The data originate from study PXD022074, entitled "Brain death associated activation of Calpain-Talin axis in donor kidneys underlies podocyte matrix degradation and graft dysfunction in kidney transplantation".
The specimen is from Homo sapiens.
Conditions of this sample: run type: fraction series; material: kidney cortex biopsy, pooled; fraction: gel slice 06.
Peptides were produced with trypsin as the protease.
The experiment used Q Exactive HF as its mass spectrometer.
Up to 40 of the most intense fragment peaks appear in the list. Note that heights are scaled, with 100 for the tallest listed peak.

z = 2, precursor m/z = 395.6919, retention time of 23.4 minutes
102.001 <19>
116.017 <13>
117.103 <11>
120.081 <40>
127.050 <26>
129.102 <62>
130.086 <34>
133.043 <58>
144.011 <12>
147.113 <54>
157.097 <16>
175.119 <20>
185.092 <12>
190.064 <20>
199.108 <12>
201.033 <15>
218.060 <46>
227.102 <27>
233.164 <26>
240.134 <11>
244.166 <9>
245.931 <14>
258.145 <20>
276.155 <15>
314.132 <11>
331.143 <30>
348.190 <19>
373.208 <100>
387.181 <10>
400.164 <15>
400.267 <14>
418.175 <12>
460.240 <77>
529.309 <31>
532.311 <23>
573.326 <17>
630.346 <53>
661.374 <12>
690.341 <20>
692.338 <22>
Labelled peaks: y1 147.113, y2 276.155, y3 373.208, y4 460.240, y5 573.326, y6 630.346, b2 218.060, b3 331.143, b4 418.175, y1-H2O 129.102, y1-NH3 130.086, y2-H2O 258.145, b4-H2O 400.164, a1 133.043, a2 190.064, precursor-NH3++ 387.181, int(SP-CO) 157.097, int(SP) 185.092, int(PE-CO) 199.108, int(PE) 227.102
Possible identities:
  C[Carbamidomethyl]GLSPEK (99%)
Molecular formula: C32H55N9O12S
Monoisotopic mass: 789.3691 Da
Backbone bonds with an ion: 6 of 6
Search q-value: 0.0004
From protein: Aldehyde oxidase (AOX1, Q06278)
Protein's organism: Homo sapiens
Precursor neutral mass: 789.369 Da